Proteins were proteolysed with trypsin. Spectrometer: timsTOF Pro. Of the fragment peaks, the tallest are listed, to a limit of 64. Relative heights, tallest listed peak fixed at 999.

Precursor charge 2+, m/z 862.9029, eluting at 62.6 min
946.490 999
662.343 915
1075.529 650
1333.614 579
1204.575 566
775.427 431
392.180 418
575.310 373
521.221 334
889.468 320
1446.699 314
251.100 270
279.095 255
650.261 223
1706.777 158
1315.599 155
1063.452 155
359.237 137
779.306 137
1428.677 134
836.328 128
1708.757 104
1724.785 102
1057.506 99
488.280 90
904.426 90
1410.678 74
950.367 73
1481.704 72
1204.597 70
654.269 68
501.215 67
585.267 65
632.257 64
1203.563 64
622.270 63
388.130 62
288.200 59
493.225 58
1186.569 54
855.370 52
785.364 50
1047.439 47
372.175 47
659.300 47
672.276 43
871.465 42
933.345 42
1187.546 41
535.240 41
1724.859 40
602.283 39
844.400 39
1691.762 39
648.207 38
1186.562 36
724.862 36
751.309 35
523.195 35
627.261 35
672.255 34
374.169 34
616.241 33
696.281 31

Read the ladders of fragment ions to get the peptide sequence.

The neutral mass is 1723.791 Da for the 2+ precursor at m/z 862.9029.

y ladder, starting at 19.018 for water plus a proton, read from the C-terminus:
y2 288.200: +269.182 = tentatively L/I + R, order unknown
y3 359.237: +71.037 = A
y4 488.280: +129.043 = E
y5 575.310: +87.030 = S
y6 662.343: +87.033 = S
y7 775.427: +113.084 = L/I
y8 889.468: +114.041 = N
y9 946.490: +57.022 = G
y10 1075.529: +129.039 = E
y11 1204.575: +129.046 = E
y12 1333.614: +129.039 = E
y13 1446.699: +113.085 = L/I
Taking the last y ion from MH+ leaves 278.10 = tentatively D + Y, or F + M, order unknown

From a start of one proton (1.007), the b ions read from the N-terminal end:
b2 279.095: +278.088 = tentatively D + Y, or M + M(+15.99), order unknown
b3 392.180: +113.085 = L/I
b4 521.221: +129.041 = E
b5 650.261: +129.040 = E
b6 779.306: +129.045 = E
b7 836.328: +57.022 = G
b8 950.367: +114.039 = N
b9 1063.452: +113.085 = L/I

These steps get as far as (278.088 Da)LEEEGNLSSEA(269.182 Da), leaving the gaps open. Any L could be I.

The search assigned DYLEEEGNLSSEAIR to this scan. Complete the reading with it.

278.088: DY, 278.090 by calculation
269.182: IR, 269.185 by calculation
Whole peptide: calculated 1723.790 Da, measured 1723.791.

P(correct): 99%
Assignments:
- y2, 288.200
- y3, 359.237
- y4, 488.280
- y5, 575.310
- y6, 662.343
- y7, 775.427
- y8, 889.468
- y9, 946.490
- y10, 1075.529
- y11, 1204.575
- y12, 1333.614
- y13, 1446.699
- b2, 279.095
- b3, 392.180
- b4, 521.221
- b5, 650.261
- b6, 779.306
- b7, 836.328
- b8, 950.367
- b9, 1063.452
- y8-18, 871.465
- y11-18, 1186.569
- y11-17, 1187.546
- y12-18, 1315.599
- y13-18, 1428.677
- b3-18, 374.169
- b5-18, 632.257
- b8-17, 933.345
- a2, 251.100
- a4, 493.225
- a5, 622.270
- a6, 751.309
- precursor, 1724.785
- internal-LEE, 372.175
- internal-EEE, 388.130
- internal-LEEE, 501.215
- internal-YLEE, 535.240